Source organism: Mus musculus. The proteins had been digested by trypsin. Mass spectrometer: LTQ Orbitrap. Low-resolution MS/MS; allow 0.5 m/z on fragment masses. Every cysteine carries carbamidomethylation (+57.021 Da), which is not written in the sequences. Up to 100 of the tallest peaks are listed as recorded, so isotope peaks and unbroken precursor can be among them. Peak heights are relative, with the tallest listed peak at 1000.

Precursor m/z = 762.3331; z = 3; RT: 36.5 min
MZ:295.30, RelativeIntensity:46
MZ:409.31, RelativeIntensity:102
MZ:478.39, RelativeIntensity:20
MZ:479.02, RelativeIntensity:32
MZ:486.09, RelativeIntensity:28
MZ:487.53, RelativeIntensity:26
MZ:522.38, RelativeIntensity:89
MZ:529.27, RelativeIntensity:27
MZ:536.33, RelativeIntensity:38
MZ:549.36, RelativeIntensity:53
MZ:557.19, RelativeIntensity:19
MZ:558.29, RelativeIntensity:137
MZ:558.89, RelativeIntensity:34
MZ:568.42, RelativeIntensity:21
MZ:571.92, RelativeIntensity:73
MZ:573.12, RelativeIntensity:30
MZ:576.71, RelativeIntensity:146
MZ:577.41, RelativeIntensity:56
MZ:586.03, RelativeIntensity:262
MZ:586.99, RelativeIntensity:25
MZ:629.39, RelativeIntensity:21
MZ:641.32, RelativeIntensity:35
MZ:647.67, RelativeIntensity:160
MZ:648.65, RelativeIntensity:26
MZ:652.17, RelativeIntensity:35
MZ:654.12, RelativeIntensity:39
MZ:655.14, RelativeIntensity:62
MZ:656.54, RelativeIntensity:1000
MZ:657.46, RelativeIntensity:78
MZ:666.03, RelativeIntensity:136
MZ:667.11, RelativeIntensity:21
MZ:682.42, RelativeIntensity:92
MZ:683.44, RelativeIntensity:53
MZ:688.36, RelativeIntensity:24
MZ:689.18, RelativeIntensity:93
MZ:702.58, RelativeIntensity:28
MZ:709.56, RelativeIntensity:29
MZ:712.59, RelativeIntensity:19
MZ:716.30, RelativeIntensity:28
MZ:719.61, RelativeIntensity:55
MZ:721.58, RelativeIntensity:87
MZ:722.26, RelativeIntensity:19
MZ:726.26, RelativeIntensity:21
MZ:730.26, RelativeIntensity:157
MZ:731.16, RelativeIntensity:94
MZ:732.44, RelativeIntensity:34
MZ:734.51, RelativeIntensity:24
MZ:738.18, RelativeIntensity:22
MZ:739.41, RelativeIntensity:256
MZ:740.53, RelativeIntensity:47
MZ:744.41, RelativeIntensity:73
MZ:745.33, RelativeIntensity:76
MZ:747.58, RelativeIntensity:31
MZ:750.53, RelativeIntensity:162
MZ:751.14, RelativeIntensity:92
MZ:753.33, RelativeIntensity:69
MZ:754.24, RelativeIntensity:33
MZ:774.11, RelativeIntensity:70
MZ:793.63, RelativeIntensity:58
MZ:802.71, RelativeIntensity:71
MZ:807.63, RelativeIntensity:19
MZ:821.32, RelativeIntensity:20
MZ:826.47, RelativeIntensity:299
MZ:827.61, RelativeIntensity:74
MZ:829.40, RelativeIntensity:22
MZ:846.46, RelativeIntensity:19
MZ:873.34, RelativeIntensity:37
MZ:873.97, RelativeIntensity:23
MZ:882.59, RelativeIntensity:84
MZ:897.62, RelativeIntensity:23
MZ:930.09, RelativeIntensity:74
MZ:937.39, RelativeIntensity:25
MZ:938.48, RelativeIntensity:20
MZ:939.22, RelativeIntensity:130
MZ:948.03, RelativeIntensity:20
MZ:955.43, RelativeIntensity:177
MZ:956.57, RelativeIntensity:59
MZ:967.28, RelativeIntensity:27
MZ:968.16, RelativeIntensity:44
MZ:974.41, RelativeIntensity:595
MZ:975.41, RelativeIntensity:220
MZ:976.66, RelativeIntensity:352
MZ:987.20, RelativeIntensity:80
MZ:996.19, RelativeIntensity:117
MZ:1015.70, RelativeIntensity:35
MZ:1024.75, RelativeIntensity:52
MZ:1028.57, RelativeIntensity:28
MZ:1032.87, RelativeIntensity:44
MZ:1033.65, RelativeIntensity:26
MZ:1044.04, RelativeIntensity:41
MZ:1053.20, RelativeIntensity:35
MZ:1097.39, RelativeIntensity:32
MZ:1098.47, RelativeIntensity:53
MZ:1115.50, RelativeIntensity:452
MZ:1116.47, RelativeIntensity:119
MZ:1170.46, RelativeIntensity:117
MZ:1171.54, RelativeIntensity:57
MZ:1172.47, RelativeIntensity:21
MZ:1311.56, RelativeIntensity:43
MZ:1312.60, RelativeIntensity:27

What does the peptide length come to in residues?
21 amino acid residues.

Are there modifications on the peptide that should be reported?
Yes, as follows: a heavy SILAC label on R21.

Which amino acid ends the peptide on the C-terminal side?
Residue: arginine (R).

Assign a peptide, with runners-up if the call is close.
GYIGTHCGQPVCESGCLNGGR[Label:13C(6)] 99%

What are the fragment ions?
y3 295.30
y4 409.31
y5 522.38
b10 2+ 536.33
y10 2+ 558.29
b11 2+ 586.03
b6 629.39
y12 2+ 656.54
b12 2+ 666.03
y6 682.42
y6 iso1 683.44
y19 3+ 689.18
b13-H2O 2+ 721.58
b13 2+ 730.26
y7 739.41
y7 iso1 740.53
y8 826.47
y8 iso1 827.61
b8 846.46
b16 2+ 882.59
y16 2+ 897.62
b17 2+ or y17-H2O 2+ 939.22
y9 955.43
y9 iso1 956.57
b9 974.41
b9 iso1 975.41
y18 2+ 976.66
b18 2+ 996.19
y10 1115.50
y10 iso1 1116.47
b11 1170.46
b11 iso1 1171.54
y12 1311.56

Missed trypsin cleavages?
None present.

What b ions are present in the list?
b6, b8, b9, b10, b11, b12, b13, b16 and b18.

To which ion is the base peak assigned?
The identity of the m/z 656.54 peak is y12 2+: the last 12 residues (PVCESGCLNGGR), charge 2+.